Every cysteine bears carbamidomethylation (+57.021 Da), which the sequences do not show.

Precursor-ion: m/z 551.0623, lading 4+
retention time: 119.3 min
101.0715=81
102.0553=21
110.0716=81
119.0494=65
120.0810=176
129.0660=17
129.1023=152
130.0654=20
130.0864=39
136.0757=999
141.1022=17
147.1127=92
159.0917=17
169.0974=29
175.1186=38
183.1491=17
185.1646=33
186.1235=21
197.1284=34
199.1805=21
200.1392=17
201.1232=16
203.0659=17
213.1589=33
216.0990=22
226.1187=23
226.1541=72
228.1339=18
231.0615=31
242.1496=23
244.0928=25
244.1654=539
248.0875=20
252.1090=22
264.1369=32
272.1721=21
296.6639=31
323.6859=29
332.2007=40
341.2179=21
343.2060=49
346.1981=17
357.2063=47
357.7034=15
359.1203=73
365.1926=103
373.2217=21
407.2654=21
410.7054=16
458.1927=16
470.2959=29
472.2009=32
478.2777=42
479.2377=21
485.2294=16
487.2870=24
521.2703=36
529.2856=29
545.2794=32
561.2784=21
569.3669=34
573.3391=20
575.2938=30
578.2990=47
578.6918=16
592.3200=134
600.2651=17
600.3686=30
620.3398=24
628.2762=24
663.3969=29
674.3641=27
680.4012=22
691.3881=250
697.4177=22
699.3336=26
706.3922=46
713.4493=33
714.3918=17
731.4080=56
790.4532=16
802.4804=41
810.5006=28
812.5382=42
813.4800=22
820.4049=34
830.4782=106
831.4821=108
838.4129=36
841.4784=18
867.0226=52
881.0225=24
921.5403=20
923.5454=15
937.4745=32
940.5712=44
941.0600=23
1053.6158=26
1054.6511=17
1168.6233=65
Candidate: INHINVVDDQLQVLLKDPK 99%
PTMs: none
Fragment ions:
101.0715,imm Q
110.0716,imm H
129.1023,y1-H2O
130.0864,y1-NH3
147.1127,y1
200.1392,a2
226.1541,y2-H2O
228.1339,b2
244.1654,y2
296.6639,b5^2
341.2179,int. LQV
346.1981,b6^2
359.1203,int. DDQ
365.1926,b3
470.2959,int. LLKD
472.2009,int. DDQL
478.2777,b4
479.2377,int. NHIN
487.2870,y4
575.2938,b5-NH3
592.3200,b5
600.3686,y5
663.3969,a6
674.3641,b6-NH3
691.3881,b6
706.3922,y12^2
713.4493,y6
790.4532,b7

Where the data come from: Derived from Aedes aegypti aegypti. The protease used was trypsin. What were the spectra measured on? Q Exactive Plus.